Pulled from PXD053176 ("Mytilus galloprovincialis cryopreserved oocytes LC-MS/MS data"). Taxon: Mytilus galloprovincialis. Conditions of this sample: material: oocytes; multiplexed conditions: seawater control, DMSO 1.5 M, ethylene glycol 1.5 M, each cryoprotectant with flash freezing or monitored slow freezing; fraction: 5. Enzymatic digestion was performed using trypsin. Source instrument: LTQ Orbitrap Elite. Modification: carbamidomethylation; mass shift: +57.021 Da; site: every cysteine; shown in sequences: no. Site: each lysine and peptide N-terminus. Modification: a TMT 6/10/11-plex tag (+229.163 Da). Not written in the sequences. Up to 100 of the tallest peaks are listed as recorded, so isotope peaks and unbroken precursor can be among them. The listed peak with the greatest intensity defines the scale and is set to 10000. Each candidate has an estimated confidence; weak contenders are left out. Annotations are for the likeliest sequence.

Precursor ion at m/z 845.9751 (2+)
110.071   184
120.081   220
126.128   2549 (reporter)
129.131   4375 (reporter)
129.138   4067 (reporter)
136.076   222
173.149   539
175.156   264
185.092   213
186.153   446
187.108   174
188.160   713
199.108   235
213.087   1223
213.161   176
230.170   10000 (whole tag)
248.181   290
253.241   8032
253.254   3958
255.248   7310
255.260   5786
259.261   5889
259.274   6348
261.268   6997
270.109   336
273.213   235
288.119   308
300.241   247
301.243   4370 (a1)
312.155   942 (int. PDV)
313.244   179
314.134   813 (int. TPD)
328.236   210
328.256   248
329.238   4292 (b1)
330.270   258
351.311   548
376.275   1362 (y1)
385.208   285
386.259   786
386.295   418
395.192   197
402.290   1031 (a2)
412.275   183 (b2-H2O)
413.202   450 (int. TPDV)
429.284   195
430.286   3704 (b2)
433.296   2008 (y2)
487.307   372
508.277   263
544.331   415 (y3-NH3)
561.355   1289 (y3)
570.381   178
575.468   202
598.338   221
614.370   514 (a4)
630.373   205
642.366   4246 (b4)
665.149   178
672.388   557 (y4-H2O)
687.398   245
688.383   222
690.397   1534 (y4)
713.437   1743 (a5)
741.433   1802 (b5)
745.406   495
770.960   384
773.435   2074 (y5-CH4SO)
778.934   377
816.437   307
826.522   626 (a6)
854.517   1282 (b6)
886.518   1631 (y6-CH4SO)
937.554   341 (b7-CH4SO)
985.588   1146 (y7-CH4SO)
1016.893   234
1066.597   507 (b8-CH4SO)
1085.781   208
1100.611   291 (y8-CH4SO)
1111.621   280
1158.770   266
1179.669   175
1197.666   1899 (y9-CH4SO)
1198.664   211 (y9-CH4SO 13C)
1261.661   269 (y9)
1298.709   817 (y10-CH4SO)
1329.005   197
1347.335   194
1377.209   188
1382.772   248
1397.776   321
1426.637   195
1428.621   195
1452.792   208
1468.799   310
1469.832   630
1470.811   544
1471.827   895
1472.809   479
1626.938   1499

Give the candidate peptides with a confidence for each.
VTPDVLM[+15.9949]EQGK
Assignment confidence: 99%

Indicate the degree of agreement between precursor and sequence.
The computed m/z is 845.9761; the error is therefore -1.2 ppm.

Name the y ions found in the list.
y1, y2, y3, y4 and y9.